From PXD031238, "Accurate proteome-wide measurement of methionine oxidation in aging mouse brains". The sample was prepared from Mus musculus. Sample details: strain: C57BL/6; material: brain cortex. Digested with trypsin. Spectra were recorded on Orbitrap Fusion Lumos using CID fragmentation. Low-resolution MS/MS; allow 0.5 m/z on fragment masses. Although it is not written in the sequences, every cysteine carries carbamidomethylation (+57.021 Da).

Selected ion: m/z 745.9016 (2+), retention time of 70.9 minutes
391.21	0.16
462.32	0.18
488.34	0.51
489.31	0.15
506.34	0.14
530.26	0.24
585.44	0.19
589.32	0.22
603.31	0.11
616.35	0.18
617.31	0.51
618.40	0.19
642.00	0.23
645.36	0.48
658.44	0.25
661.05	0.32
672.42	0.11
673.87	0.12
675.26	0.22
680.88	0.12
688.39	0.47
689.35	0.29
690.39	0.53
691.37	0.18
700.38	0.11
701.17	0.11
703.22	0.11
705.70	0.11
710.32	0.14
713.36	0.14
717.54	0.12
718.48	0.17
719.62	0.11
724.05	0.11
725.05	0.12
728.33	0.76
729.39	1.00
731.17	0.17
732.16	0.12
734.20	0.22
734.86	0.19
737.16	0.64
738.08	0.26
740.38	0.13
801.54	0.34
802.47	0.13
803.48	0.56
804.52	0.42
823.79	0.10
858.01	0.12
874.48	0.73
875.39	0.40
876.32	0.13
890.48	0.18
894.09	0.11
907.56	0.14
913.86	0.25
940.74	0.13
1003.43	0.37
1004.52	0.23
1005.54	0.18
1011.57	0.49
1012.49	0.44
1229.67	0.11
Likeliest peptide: [-17.0265]-QPLSAHALSDLLSR
Assignment confidence: 99%
Mods: cyclisation to pyroglutamate on the N-terminus
Formula: C65H107N19O21
Monoisotopic mass: 1489.7889 Da
Precursor error: -0.2 ppm
Share of listed intensity explained: 48%
Bonds covered: 8 of 13
Source protein: Protein furry homolog (Fry, E9Q8I9)
Observed mass: 1489.789 Da
Residues whose order the peaks leave open: Q1-P2, L3-A5, S13-R14
Annotated peaks: 874.48 [y8]; 737.16 [precursor-H2O^2]; 803.48 [y7]; 690.39 [y6]; 488.34 [y4]; 617.31 [b6]; 1011.57 [y9]; 688.39 [b7]; 875.39 [y8 M+1]; 1003.43 [b10]; 801.54 [b8]; 642.00 [y12^2]; 1004.52 [b10 M+1]; 589.32 [a6]; 585.44 [y11^2 or y5-H2O]; 618.40 [b6 M+1]; 462.32 [b5-H2O]; 691.37 [y6 M+1]; 391.21 [b4-H2O]; 489.31 [y4 M+1]; 506.34 [y9^2]; 802.47 [b8 M+1]; 603.31 [y5]; 1229.67 [b12]; 672.42 [y6-H2O]